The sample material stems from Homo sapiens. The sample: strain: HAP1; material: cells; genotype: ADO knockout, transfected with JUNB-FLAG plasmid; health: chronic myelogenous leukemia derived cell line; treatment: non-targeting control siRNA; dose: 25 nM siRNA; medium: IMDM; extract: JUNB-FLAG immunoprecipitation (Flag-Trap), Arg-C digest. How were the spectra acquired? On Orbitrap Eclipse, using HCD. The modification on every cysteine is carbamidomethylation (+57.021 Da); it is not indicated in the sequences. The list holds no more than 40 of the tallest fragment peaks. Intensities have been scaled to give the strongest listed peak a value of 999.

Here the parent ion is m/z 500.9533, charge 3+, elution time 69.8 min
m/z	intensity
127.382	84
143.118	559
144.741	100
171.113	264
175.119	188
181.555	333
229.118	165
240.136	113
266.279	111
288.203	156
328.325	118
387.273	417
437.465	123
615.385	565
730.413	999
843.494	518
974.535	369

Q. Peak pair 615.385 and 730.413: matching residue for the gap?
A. The difference is 115.028, which corresponds to aspartate (D), residue mass 115.027.

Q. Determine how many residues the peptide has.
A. Residue count: 14.

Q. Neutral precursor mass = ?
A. Neutral mass: 1499.838 Da; formula: (m/z − 1.00728) × 3.

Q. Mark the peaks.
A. a2 (143.118); b2 (171.113); y1 (175.119); int(LD) (229.118); y2 (288.203); y3 (387.273); y5 (615.385); y6 (730.413); y7 (843.494); y8 (974.535)

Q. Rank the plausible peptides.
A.
1. GLLGSVMLDLDVLR - 0.99

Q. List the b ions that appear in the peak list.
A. b2.

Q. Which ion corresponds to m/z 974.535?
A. Ion: y8. m/z: 974.535. Corresponds to the last 8 residues (MLDLDVLR), charge 1+.

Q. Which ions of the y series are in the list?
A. y1, y2, y3, y5, y6, y7 and y8.

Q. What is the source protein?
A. Mitochondrial ribosome-associated GTPase 1 (MTG1, Q9BT17), residues 312 to 325.